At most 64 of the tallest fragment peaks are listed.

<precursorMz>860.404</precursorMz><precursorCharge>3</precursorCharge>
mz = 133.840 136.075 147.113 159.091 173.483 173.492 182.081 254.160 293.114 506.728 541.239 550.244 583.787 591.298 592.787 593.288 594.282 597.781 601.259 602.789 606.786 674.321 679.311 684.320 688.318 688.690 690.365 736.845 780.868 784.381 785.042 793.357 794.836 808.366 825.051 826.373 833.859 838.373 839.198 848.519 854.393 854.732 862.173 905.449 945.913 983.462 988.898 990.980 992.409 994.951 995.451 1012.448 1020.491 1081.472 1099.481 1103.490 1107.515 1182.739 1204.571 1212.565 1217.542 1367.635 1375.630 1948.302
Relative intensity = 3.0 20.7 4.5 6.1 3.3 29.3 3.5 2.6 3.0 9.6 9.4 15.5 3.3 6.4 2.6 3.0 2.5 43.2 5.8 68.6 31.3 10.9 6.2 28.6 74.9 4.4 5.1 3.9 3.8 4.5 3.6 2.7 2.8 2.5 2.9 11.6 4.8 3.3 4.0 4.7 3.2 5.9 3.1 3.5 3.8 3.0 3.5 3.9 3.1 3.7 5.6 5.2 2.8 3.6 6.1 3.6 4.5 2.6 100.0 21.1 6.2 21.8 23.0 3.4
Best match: ERADEPQWSLYPSDSQVSEEVK (prob. 99%)
PTMs: none
Formula: C111H167N29O42
Monoisotopic mass: 2578.1823 Da
Bond coverage: 11 of 21
Protein: Secretogranin-1 (CHGB, P05060)
Organism: Homo sapiens
Assignments: 136.075 imm Y; 147.113 y1+; 159.091 imm W; 506.728 b8++; 541.239 b9-H2O++; 550.244 b9++; 591.298 y5+; 597.781 b10-H2O++; 601.259 b5+; 602.789 y11++; 606.786 b10++; 679.311 b11-H2O++; 684.320 y12++; 688.318 b11++; 690.365 y6+; 736.845 b12++; 784.381 y14++; 808.366 b7-H2O+; 826.373 b7+; 854.393 precursor-H2O+++; 854.732 precursor-NH3+++; 994.951 b17++; 995.451 b17++ isotope; 1012.448 b8+; 1020.491 y9+; 1081.472 b9-H2O+; 1099.481 b9+; 1103.490 y19-NH3++; 1107.515 y10+; 1204.571 y11+; 1212.565 b10+; 1367.635 y12+; 1375.630 b11+

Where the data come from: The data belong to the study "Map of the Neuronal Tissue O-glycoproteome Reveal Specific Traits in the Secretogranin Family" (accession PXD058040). Derived from Homo sapiens. Conditions of this sample: strain: SH-SY5Y; material: conditioned culture medium (secretome); genotype: wild type; medium: serum-free RPMI. Proteolysis: trypsin. Which instrument and fragmentation? Orbitrap Fusion and HCD.